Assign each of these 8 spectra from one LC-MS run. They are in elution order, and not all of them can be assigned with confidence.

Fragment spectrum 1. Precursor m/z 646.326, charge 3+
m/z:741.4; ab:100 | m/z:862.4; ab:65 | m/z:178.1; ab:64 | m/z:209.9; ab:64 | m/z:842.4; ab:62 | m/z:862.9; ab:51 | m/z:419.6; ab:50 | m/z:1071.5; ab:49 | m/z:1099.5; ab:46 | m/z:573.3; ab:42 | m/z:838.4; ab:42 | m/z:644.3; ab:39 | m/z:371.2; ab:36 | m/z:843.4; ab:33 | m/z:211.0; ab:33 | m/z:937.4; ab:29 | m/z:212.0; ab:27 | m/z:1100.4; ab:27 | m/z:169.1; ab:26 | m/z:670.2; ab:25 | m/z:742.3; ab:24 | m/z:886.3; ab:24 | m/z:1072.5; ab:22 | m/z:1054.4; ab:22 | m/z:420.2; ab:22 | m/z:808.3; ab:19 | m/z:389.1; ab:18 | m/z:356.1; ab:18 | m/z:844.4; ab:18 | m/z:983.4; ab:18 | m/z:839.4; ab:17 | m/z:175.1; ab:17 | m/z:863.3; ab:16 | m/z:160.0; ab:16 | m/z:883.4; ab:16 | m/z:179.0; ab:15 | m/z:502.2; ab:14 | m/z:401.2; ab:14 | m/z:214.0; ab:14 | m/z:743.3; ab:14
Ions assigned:
175.1 → y1 +R
502.2 → y5
573.3 → y6 +A
644.3 → y7 +A
741.4 → y8 +P
371.2 → y8 2+
838.4 → y9 +P
419.6 → y9 2+
1054.4 → y11 +SE
862.4 → y17 2+
214.0 → b2 +VN
883.4 → b8
1099.5 → b10 +SE
356.1 → b6 2+ or y3-H2O
742.3 → y8 isotope
839.4 → y9 isotope
1100.4 → b10 isotope
Peptide matches:
1) VNPFRPGDSEPPAAAGAQR | almost certain, 99%

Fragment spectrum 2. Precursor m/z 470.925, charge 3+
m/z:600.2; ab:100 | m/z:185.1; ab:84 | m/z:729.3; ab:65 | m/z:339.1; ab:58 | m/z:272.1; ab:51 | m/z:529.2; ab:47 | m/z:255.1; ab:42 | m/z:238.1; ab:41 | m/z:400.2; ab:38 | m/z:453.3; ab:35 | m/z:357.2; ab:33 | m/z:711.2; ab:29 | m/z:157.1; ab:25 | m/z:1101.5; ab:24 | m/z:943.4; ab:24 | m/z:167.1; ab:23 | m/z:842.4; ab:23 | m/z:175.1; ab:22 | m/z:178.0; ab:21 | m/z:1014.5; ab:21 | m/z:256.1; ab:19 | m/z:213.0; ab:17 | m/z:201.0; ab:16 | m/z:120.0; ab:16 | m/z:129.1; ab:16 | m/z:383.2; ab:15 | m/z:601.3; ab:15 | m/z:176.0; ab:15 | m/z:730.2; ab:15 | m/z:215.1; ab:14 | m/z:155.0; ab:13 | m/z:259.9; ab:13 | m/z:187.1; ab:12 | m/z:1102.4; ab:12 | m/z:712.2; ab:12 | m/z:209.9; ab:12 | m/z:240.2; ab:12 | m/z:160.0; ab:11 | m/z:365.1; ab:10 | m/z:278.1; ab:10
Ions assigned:
175.1 → y1 +R
272.1 → y2 +P
400.2 → y3 +Q
529.2 → y4 +E
600.2 → y5 +A
729.3 → y6 +E
365.1 → y6 2+
842.4 → y7 +L
943.4 → y8 +T
1014.5 → y9 +A
1101.5 → y10 +S
213.0 → b2 +VL
157.1 → y1-H2O
255.1 → y2-NH3
383.2 → y3-NH3
185.1 → a2
601.3 → y5 isotope
730.2 → y6 isotope
1102.4 → y10 isotope
Peptide matches:
1) VLPSATLEAEQPR | almost certain, 99%

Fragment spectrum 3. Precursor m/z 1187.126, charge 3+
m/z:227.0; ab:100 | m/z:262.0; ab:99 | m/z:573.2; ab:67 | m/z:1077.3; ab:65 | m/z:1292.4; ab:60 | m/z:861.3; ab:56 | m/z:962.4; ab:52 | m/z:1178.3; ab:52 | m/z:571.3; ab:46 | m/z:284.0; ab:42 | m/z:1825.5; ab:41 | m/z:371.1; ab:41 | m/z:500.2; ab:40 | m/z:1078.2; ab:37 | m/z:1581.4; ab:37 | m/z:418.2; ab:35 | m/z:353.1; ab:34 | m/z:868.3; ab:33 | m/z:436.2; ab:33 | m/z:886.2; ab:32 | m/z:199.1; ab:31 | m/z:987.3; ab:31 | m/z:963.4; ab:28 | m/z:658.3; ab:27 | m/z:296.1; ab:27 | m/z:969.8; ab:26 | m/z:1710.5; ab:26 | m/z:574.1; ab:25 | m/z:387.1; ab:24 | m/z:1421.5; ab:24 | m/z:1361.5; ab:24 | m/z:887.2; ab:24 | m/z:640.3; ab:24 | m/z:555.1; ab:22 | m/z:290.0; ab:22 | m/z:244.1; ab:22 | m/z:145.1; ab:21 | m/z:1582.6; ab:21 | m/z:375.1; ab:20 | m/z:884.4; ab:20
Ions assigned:
436.2 → y3 +EC(+57.02)K
573.2 → y4 +H
861.3 → y6 +C(+57.02)Q
962.4 → y7 +T
1077.3 → y8 +D
1178.3 → y9 +T
1292.4 → y10 +N
1421.5 → y11 +E
1581.4 → y12 +C(+57.02)
1710.5 → y13 +E
969.8 → y15 2+ +IN
262.0 → b2 +TC(+57.02)
868.3 → b16 2+
244.1 → b2-H2O
574.1 → y4 isotope
963.4 → y7 isotope
1078.2 → y8 isotope
1582.6 → y12 isotope
Peptide matches:
1) TC(+57.02)PEGSEASLDTC(+57.02)VDINEC(+57.02)ENTDTC(+57.02)QHEC(+57.02)K | highly likely, 90%

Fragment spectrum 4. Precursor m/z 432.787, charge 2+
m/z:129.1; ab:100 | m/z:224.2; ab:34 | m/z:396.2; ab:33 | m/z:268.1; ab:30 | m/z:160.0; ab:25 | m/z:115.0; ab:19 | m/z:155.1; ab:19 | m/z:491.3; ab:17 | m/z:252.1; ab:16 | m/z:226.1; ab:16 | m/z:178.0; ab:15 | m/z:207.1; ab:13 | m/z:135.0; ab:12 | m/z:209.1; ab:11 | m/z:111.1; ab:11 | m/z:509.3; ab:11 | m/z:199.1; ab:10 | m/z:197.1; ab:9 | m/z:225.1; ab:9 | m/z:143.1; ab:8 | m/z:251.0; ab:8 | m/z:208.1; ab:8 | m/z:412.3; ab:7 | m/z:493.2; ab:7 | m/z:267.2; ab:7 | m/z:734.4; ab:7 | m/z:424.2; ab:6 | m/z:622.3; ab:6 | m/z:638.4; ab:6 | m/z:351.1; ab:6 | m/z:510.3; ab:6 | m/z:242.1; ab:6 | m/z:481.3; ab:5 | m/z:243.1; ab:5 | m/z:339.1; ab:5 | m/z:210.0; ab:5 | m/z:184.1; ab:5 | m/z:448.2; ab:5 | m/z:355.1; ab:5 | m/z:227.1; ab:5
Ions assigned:
242.1 → b2 +QL
355.1 → b3 +I
129.1 → y1-H2O
267.2 → y2-NH3
493.2 → y4-NH3
224.2 → b2-H2O
Peptide matches:
1) QLILLHK | about even, 60%

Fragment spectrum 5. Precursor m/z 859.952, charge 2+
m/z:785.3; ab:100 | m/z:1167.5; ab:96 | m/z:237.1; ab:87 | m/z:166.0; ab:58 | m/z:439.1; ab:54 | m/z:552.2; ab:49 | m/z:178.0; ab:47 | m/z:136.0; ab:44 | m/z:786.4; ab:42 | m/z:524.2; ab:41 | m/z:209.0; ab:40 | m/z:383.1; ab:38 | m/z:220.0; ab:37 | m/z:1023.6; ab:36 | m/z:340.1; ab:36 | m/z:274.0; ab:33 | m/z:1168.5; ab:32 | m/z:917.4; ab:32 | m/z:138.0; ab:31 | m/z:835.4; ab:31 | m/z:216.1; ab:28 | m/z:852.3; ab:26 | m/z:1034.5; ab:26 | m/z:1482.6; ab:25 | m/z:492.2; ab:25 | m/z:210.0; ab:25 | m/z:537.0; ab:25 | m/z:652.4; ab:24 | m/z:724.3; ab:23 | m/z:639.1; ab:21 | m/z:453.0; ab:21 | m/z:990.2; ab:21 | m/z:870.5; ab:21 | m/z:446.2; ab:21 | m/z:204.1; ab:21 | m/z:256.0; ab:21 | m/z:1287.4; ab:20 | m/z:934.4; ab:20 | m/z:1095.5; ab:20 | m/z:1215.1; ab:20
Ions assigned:
446.2 → y4
785.3 → y7 +PLE
1167.5 → y11
1482.6 → y14 +SDL
237.1 → b2 +VH
439.1 → b4 +SD
552.2 → b5 +L
835.4 → b8 +PGE
934.4 → b9 +V
209.0 → a2
524.2 → a5
786.4 → y7 isotope
1168.5 → y11 isotope
Peptide matches:
1) VHSDLPGEVPLELGEK | highly likely, 90%

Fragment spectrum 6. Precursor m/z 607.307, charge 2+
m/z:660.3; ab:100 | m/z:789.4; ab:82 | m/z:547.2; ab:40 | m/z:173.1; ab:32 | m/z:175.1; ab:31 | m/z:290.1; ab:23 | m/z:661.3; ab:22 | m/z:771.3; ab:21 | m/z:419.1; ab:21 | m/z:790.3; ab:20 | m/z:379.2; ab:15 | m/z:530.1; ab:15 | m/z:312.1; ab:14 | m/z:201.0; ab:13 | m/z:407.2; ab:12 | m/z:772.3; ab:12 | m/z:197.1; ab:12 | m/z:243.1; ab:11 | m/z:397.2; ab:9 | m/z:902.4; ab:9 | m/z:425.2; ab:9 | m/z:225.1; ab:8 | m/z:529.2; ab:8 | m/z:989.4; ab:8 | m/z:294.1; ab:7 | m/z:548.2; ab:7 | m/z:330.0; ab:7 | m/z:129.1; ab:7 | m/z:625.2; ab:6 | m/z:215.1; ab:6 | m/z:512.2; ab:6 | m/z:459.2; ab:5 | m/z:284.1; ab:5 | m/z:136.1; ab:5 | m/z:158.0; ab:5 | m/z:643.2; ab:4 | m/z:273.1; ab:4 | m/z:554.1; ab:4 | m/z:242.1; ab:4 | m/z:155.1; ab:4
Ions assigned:
175.1 → y1 +R
290.1 → y2 +D
419.1 → y3 +E
547.2 → y4 +Q
660.3 → y5 +L
789.4 → y6 +E
902.4 → y7 +L
989.4 → y8 +S
225.1 → b2 +(-17.03)-QL
312.1 → b3 +S
425.2 → b4 +L
554.1 → b5 +E
158.0 → y1-NH3
273.1 → y2-NH3
529.2 → y4-H2O
530.1 → y4-NH3
643.2 → y5-NH3
771.3 → y6-H2O
294.1 → b3-H2O
407.2 → b4-H2O
197.1 → a2
284.1 → a3
397.2 → a4
548.2 → y4 isotope
661.3 → y5 isotope
790.3 → y6 isotope
Peptide matches:
1) (-17.03)-QLSLELQEDR | almost certain, 99%

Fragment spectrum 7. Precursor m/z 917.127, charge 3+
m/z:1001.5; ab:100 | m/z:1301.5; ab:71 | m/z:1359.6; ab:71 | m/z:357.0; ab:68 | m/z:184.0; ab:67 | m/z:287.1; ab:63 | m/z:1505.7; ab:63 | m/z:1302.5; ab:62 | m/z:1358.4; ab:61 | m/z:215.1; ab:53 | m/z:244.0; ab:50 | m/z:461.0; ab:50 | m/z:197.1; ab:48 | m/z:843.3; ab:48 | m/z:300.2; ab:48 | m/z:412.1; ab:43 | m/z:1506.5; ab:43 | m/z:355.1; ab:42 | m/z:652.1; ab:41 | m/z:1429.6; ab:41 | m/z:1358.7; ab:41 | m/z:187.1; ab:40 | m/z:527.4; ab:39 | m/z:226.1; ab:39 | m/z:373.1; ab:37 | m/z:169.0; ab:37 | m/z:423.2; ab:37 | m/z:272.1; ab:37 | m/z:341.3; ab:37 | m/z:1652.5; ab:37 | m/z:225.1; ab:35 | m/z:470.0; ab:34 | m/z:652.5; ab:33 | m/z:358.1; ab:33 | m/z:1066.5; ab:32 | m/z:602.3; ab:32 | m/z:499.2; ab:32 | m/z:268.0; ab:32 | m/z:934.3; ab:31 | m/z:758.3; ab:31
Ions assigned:
244.0 → y2 +PK
602.3 → y5 +DEN
843.3 → y7 +LK
1001.5 → y9 +SA
1301.5 → y12 +AND
1358.4 → y13 +G
1505.7 → y14 +F
1652.5 → y15 +F
934.3 → y17 2+ +TI
226.1 → y2-H2O
412.1 → b5-H2O
499.2 → b6-H2O
1302.5 → y12 isotope
1506.5 → y14 isotope
Peptide matches:
1) GSGLDSPVAVTIFFGANDSALKDENPK | highly likely, 90%

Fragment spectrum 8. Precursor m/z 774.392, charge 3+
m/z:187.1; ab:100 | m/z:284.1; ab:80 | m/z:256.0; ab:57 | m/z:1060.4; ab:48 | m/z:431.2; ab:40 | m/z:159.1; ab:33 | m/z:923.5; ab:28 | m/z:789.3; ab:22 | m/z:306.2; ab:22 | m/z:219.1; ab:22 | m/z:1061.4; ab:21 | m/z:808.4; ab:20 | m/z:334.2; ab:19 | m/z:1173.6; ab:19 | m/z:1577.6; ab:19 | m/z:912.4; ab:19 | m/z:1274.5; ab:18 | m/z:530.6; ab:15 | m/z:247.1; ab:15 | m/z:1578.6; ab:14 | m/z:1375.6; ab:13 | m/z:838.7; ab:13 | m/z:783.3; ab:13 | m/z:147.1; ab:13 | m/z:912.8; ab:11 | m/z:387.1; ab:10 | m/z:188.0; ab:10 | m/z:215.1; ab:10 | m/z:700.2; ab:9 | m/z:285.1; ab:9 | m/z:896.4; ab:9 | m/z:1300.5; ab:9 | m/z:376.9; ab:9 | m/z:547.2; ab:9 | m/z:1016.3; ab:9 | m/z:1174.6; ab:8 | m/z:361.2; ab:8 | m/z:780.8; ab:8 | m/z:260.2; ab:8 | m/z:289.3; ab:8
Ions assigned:
147.1 → y1 +K
260.2 → y2 +I
361.2 → y3 +T
547.2 → y4 +W
808.4 → y6 +FN
923.5 → y7 +D
1060.4 → y8 +H
530.6 → y8 2+
1173.6 → y9 +I
1274.5 → y10 +T
1375.6 → y11 +T
1577.6 → y13 +SD
789.3 → y13 2+
838.7 → y14 2+ +V
912.4 → y15 2+ +F
215.1 → b2 +TI
700.2 → b12 2+
187.1 → a2
284.1 → a3
780.8 → y13-NH3 2+ or y13-H2O 2+
159.1 → imm(W)
1061.4 → y8 isotope
1174.6 → y9 isotope
1578.6 → y13 isotope
Peptide matches:
1) TIPWFVSDTTIHDFNWTIK | almost certain, 99%

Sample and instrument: Peptides were generated by digestion with trypsin. Which fragmentation method? HCD. Fragment masses are of low resolution, good to about 0.5 m/z.